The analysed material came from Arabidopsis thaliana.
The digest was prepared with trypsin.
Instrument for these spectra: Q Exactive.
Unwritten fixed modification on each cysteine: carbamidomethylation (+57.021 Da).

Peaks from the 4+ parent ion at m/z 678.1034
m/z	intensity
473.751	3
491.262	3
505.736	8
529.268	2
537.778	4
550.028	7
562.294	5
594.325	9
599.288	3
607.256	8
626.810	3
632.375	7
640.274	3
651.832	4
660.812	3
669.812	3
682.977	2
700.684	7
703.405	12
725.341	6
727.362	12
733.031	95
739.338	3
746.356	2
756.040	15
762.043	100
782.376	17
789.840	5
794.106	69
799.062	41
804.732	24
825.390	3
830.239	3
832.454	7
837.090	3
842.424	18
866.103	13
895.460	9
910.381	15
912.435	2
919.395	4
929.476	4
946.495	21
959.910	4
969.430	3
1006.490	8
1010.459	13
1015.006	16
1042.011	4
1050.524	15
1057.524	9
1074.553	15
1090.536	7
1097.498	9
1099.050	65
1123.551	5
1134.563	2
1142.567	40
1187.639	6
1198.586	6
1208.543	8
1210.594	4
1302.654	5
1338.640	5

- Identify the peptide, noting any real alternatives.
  {"IALQSPAGAARGQADDIQNEAKELSR": "99%"}

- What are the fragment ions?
  473.751 y(8)(2+); 529.268 y(9)-NH3(2+); 537.778 y(9)(2+); 594.325 y(10)(2+); 632.375 y(5); 651.832 y(11)(2+); 700.684 y(20)(3+); 703.405 y(6); 733.031 y(21)(3+); 762.043 y(22)(3+); 804.732 y(23)(3+); 832.454 y(7); 842.424 y(24)(3+); 866.103 y(25)(3+); 929.476 y(8)-NH3; 946.495 y(8); 1006.490 y(19)-NH3(2+); 1015.006 y(19)(2+); 1042.011 y(20)-NH3(2+); 1050.524 y(20)(2+); 1057.524 y(9)-NH3; 1074.553 y(9); 1090.536 y(21)-NH3(2+); 1099.050 y(21)(2+); 1142.567 y(22)(2+); 1187.639 y(10); 1302.654 y(11)

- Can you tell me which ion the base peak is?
  What appears at m/z 762.043 is y(22)(3+), namely the last 22 residues (SPAGAARGQADDIQNEAKELSR), charge 3+.

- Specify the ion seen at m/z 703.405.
  That peak, m/z 703.405, is y(6): the last 6 residues (AKELSR), charge 1+.